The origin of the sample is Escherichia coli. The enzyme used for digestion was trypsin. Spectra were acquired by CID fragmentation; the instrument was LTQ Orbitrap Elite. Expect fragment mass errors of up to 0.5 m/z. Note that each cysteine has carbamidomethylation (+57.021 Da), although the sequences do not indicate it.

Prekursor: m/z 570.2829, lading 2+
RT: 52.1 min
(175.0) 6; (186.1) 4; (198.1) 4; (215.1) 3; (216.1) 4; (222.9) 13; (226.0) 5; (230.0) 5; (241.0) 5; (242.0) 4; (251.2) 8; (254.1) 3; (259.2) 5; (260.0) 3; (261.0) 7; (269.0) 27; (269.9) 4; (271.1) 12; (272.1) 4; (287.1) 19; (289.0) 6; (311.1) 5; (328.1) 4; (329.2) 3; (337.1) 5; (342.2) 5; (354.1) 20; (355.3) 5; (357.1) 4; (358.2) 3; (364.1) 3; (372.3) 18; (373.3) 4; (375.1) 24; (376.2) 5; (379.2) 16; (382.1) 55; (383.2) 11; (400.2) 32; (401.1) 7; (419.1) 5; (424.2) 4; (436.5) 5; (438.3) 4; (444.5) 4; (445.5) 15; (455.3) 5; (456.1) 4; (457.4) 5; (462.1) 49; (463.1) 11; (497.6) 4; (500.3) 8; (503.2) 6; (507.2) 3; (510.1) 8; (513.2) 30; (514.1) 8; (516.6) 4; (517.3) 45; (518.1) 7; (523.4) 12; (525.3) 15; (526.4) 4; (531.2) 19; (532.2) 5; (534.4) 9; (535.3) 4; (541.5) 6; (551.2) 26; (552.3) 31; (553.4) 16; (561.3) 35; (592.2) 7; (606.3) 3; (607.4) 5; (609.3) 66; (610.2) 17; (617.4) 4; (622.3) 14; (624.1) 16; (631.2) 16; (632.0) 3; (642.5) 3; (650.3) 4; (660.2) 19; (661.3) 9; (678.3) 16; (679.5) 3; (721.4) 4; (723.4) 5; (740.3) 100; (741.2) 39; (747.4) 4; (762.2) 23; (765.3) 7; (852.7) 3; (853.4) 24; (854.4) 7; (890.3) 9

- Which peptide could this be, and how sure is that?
  AGGTIMFSNNK
Confidence in the match: almost certain, 99%

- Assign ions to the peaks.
  375.1: y3; 462.1: y4; 609.3: y5; 740.3: y6; 853.4: y7; 186.1: b3; 287.1: b4; 400.2: b5; 531.2: b6; 678.3: b7; 765.3: b8; 592.2: y5-NH3; 269.0: b4-H2O; 382.1: b5-H2O; 513.2: b6-H2O; 660.2: b7-H2O; 747.4: b8-H2O; 259.2: a4; 561.3: precursor-H2O++; 376.2: y3 iso1; 383.2: b5-H2O iso1; 401.1: b5 iso1; 463.1: y4 iso1; 514.1: b6-H2O iso1; 532.2: b6 iso1; 610.2: y5 iso1; 661.3: b7-H2O iso1; 679.5: b7 iso1; 741.2: y6 iso1; 854.4: y7 iso1

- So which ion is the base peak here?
  mz=740.3; ion=y6; description=the last 6 residues (MFSNNK), charge 1+

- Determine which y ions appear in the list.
  y3, y4, y5, y6 and y7.

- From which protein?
  Ribosomal RNA large subunit methyltransferase K/L (rlmL, Q8XDB2), residues 648 to 658.